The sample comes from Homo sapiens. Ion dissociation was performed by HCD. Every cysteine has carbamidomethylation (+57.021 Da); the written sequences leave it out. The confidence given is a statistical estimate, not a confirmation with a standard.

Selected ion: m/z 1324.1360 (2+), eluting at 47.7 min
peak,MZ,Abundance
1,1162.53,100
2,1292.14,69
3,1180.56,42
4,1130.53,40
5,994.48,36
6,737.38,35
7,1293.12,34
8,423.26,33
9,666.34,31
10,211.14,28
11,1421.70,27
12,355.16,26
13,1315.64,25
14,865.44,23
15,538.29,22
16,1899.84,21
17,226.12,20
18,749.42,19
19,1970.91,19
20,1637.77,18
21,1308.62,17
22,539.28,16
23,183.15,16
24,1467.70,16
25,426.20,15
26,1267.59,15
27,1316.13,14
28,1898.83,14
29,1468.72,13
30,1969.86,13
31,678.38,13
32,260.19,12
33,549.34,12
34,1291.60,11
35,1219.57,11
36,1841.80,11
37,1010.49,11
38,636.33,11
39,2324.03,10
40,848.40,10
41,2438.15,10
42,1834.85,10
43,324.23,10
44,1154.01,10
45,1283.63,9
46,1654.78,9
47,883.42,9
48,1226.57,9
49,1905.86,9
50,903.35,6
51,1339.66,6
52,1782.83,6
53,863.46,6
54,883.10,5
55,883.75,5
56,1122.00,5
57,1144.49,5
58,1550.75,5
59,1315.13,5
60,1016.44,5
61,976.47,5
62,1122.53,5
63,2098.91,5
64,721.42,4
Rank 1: LPLPQEAGGM(+15.99)SELQWEQAQDYLK
P(correct): 99%
Chemical formula: C117H179N29O39S
Monoisotopic mass: 2646.2636 Da
Precursor mass error: -2.3 ppm
Explained intensity: 73%
Bonds covered: 19 of 22
Source protein: Matrilysin (MMP7, P09237)
Protein positions: 18-40
Taxon: Homo sapiens
Precursor neutral mass: 2646.257 Da
Residues the ladder does not order: P4-Q5, L22-K23
Annotated peaks:
260.19  y2
423.26  y3
538.29  y4
666.34  y5
737.38  y6
865.44  y7
994.48  y8
1180.56  y9
1308.62  y10
1421.70  y11
1550.75  y12
1637.77  y13
1898.83  y16
1969.86  y17
2098.91  y18
2324.03  y20
1162.53  y20^2
1267.59  y22^2
211.14  b2
324.23  b3
549.34  b5
678.38  b6
749.42  b7
863.46  b9
1010.49  b10
1226.57  b12
1339.66  b13
1467.70  b14
1782.83  b16
848.40  y7-17
976.47  y8-18
1291.60  y10-17
1834.85  y16-64
1130.53  y20-64^2
1154.01  y20-17^2
183.15  a2
1315.13  p-18^2
226.12  int. PQ
355.16  int. PQE
426.20  int. PQEA
636.33  int. PLPQEA
1899.84  y16 13C